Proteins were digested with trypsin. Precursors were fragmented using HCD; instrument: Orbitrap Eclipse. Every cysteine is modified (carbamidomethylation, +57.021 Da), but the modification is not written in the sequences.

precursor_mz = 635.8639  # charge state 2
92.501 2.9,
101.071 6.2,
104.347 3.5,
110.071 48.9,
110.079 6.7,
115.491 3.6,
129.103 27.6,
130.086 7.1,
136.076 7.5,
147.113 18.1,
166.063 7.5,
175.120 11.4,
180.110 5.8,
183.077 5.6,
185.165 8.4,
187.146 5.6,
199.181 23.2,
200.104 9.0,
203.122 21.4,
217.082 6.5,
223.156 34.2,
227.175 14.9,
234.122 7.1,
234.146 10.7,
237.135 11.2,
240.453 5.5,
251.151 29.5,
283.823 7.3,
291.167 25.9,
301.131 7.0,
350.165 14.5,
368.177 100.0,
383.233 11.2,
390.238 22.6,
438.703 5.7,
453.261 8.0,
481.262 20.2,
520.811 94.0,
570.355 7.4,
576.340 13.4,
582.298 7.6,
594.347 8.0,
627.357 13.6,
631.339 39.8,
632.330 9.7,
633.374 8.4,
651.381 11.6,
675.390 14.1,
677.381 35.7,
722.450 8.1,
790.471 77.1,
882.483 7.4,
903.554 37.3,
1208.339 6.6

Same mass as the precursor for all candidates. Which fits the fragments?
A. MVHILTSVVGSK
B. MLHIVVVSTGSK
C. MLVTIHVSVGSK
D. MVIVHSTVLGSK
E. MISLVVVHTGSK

A fits best.

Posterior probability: 0.99
Fragment ions: 368.177 is b3 | 520.811 is y10^2 | 790.471 is y8 | 110.071 is Imm-H | 903.554 is y9 | 677.381 is y7 | 223.156 is HI-28 internal | 251.151 is HI internal | 129.103 is y1-18 | 291.167 is y3 | 199.181 is IL-28 internal | 390.238 is y4 | 203.122 is a2 | 481.262 is b4 | 147.113 is y1 | 227.175 is IL internal | 350.165 is b3-18 | 627.357 is prec-17^2 | 576.340 is y6 | 237.135 is VH internal | 234.146 is y2 | 594.347 is b5 | 130.086 is y1-17